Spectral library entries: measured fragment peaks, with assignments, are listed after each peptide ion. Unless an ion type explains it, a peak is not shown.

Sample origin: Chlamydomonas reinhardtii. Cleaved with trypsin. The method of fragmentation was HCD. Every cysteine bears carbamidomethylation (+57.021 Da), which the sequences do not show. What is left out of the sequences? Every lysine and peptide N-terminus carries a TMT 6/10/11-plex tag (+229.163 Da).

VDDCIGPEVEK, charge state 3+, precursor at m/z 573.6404
133.043 8 imm. C(cam)
155.081 35 internal GP
199.107 29 internal PE-CO
201.123 13 internal EV-CO
227.102 45 internal PE
229.118 6 internal EV
230.170 64 tag ion
284.123 27 internal GPE
301.243 7 a1
326.170 6 internal PEV
329.237 12 b1
376.275 90 y1
415.743 7 y5++
444.264 23 b2
487.306 18 y2-H2O
505.317 96 y2
559.291 91 b3
604.385 65 y3
691.326 42 a4
715.417 20 y4-H2O
719.321 100 b4
733.427 26 y4
804.410 23 a5
830.480 19 y5
832.405 19 b5
887.502 12 y6
889.427 38 b6
Confidence: high

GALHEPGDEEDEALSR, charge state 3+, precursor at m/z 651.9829
110.071 81 imm. H
155.081 8 internal PG
175.118 20 y1
230.169 30 tag ion
270.107 13 internal PGD
304.688 28 b4++
330.232 7 a2
358.227 27 b2
369.209 13 b5++
443.317 15 a3
446.270 11 y4
471.311 100 b3
575.312 29 y5
580.375 18 a4
608.369 28 b4
690.341 13 y6
709.417 11 a5
737.412 15 b5
819.380 13 y7
948.421 16 y8
1063.453 8 y9
1120.470 27 y10
1217.523 33 y11
Confidence: high